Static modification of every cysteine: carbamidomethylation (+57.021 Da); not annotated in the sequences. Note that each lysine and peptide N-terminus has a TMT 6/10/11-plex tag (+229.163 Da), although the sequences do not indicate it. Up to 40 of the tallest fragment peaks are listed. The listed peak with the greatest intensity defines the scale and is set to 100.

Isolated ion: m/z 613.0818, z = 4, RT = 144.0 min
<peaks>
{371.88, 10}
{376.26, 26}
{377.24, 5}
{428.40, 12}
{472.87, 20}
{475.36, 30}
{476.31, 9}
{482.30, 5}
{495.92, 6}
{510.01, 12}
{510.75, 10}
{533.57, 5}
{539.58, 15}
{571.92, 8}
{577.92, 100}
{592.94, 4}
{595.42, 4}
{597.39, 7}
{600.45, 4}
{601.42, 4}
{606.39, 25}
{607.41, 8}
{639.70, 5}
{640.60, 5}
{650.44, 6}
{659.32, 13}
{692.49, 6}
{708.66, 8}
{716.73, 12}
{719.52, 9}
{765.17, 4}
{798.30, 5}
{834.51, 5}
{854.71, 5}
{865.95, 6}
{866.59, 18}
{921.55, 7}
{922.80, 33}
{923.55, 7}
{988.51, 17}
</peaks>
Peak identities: 376.26 = y_1 +K | 475.36 = y_2 +V | 606.39 = y_3 +M | 719.52 = y_4 +I | 834.51 = y_5 +D | 921.55 = y_6 +S | 716.73 = y_10++ | 854.71 = y_12++ +LY | 482.30 = b_2 +DH | 595.42 = b_3 +L | 371.88 = b_4++ +M[Oxidation] | 428.40 = b_5++ +L | 510.01 = b_6++ +Y | 472.87 = b_9+++ +PYH | 539.58 = b_11+++ +LS | 865.95 = b_12++ +D | 577.92 = b_12+++ | 922.80 = b_13++ +I | 377.24 = y_1 M+1 | 476.31 = y_2 M+1 | 607.41 = y_3 M+1
Likeliest peptide: DHLM[Oxidation]LYPYHLSDIMVK [confident]
PTMs: oxidation on M4
Formula: C107[13C]8H179N23[15N]2O29S2
Calculated monoisotopic mass: 2448.2951 Da
Precursor mass error: +1.2 ppm
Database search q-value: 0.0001
Source protein: Protein FAM91A1 (FAM91A1, Q658Y4)
Protein positions: 73-88
Species: Homo sapiens

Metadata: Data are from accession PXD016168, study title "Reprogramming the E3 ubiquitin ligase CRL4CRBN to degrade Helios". organism=Homo sapiens. Recorded for this sample: run type: fraction series; strain: Jurkat; material: cells; health: T-cell acute lymphoblastic leukemia cell line; time: 4 hours; tmt channels: vehicle (DMSO) x3, ALV1 1 µM, ALV2 1 µM; fraction: 8. enzyme=trypsin. These are CID spectra acquired on Orbitrap Fusion Lumos. MS2 resolution: low (0.5 m/z tolerance).